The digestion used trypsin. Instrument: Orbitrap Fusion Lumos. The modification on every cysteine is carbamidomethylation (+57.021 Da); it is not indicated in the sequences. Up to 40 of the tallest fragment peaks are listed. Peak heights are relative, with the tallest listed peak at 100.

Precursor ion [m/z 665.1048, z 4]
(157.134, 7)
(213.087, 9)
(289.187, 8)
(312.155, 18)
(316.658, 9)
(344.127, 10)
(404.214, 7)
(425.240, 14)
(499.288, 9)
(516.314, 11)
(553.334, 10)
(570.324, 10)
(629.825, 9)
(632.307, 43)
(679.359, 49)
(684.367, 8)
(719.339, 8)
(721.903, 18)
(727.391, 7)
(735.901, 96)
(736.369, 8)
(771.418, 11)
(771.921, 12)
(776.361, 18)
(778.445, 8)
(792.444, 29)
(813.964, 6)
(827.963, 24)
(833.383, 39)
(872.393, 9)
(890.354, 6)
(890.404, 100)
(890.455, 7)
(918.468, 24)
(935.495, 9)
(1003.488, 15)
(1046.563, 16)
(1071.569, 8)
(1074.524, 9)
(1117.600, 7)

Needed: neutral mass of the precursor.
(m/z − 1.00728) × 4 = 2656.390 Da.

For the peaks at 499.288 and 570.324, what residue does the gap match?
The two peaks differ by 71.036; this matches alanine (A), residue mass 71.037.

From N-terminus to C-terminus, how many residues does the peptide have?
Peptide length = 27 residues.

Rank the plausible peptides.
KGAELANSFKPDVIIALGGGSPMDAAK
Confidence in the match: high

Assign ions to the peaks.
mz,ion
289.187,y3+
404.214,y4+
632.307,y6+
316.658,y6++
719.339,y7+
776.361,y8+
833.383,y9+
890.404,y10+
1003.488,y11+
1074.524,y12+
499.288,b5+
570.324,b6+
684.367,b7+
918.468,b9+
1046.563,b10+
629.825,b12++
679.359,b13++
735.901,b14++
792.444,b15++
827.963,b16++
872.393,y10-H2O+
935.495,y19-NH3++
727.391,b14-NH3++
213.087,int. PD
312.155,int. PDV
344.127,int. PMD
425.240,int. PDVI

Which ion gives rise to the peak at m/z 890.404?
At m/z 890.404 the ion is y10+, which denotes the last 10 residues (GGGSPMDAAK), charge 1+.

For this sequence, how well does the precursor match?
Calculation gives m/z 665.1046, hence an error of +0.2 ppm.